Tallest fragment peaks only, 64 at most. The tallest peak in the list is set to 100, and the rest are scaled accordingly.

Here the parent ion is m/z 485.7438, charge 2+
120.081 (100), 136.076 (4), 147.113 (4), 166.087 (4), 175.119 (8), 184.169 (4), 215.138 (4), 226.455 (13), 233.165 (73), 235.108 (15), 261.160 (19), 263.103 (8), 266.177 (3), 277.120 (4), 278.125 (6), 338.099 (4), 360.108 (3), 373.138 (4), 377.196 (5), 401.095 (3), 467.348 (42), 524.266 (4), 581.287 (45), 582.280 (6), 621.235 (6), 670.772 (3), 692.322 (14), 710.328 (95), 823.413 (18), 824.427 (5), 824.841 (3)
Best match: FLEGFVCR
Certainty: 0.99
Modifications: none
Elemental formula: C45H67N11O11S
Monoisotopic mass: 969.4742 Da
Intensity explained: 73%
Cleavages seen: 7 of 7
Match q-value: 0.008
Precursor neutral mass: 969.473 Da
Order not shown by the fragments: none
Fragment matches:
120.08 imm F
710.33 y6
233.17 a2
581.29 y5
261.16 b2
823.41 y7
692.32 y6-H2O
175.12 y1
278.13 y2
377.20 y3
524.27 y4

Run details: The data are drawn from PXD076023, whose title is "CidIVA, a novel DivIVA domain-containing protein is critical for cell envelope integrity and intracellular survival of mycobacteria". Sample conditions: organism: Mycobacterium smegmatis; material: cell lysate immunoprecipitate; treatment: anti-FLAG pull-down; time: 12 h growth. Digestion of the proteins employed trypsin. Instrument: orbitrap (fragmentation by HCD).